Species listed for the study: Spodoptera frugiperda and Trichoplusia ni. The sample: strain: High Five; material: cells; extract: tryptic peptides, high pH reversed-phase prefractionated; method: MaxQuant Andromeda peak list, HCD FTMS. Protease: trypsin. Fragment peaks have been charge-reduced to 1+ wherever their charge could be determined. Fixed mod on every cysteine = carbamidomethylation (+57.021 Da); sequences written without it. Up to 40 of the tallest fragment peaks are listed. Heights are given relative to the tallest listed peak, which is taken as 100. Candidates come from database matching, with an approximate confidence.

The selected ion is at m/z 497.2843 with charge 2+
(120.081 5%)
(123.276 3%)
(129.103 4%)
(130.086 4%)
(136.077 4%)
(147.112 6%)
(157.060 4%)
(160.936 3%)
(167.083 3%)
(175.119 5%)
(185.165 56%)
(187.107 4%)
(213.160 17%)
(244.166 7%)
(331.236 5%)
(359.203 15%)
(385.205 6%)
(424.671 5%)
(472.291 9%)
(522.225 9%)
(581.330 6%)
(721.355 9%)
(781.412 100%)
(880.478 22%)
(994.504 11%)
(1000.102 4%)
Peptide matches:
* IVAESYAIK, 0.98
Modified residues: none | Calculated monoisotopic mass: 992.5542 Da | Mass error: -0.2 ppm | Matched intensity: 69% | Bonds covered: 5 of 8 | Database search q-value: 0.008
Labelled peaks: 147.11 is y1 | 331.24 is y3 | 581.33 is y5 | 781.41 is y7 | 880.48 is y8 | 213.16 is b2 | 129.10 is y1-H2O | 130.09 is y1-NH3 | 185.17 is a2 | 136.08 is imm. Y